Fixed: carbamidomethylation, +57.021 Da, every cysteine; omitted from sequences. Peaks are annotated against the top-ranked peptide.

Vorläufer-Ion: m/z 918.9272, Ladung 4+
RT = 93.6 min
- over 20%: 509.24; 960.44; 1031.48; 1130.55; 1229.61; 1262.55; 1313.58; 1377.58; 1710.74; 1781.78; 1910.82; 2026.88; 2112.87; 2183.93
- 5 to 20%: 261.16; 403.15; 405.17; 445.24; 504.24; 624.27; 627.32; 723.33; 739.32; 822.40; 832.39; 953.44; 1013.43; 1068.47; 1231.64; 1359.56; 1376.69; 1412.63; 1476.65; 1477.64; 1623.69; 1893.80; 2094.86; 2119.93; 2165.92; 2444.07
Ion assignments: 509.24 y5, 624.27 y6, 723.33 y7, 822.40 y8, 953.44 y9, 1068.47 y10, 1262.55 y12, 1377.58 y13, 1476.65 y14, 1623.69 y15, 1710.74 y16, 1781.78 y17, 1910.82 y18, 1013.43 y19(2+), 2112.87 y20, 2183.93 y21, 2444.07 y23, 405.17 b4, 504.24 b5, 832.39 b8, 960.44 b9, 1031.48 b10, 1130.55 b11, 1229.61 b12, 1376.69 b13, 445.24 y5-64, 1313.58 y13-64, 1359.56 y13-18, 1893.80 y18-17, 2094.86 y20-18, 2119.93 y21-64, 2165.92 y21-18, 1412.63 y27-17(2+), 261.16 FL internal, 403.15 ASDE internal
Peptide: FGEAVEQAQAVVFLASDEASFVN[+0.9840]GHDMVVDGGM[+15.9949]TK 0.99
PTMs: deamidation on N23 and oxidation on M33 | Formula: C159H242N40O56S2 | Monoisotopic mass: 3671.6760 Da | Explained intensity: 93% | Backbone bonds with an ion: 24 of 34 | From protein: Uncharacterized protein (SMACR_05988, A0A8S8ZXA1) | Protein's organism: Sordaria macrospora | Residues the ladder does not order: F1-A4, E6-A8, G24-H25, G31-K35

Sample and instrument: The sample comes from Sordaria macrospora. Experimental condition: strain: R19027 (wild type); genotype: wild type; genome: PRJNA391581; material: mycelium; time: 7 days; medium: BMM liquid medium; method: trypsin digestion, pH 8. Digested with trypsin.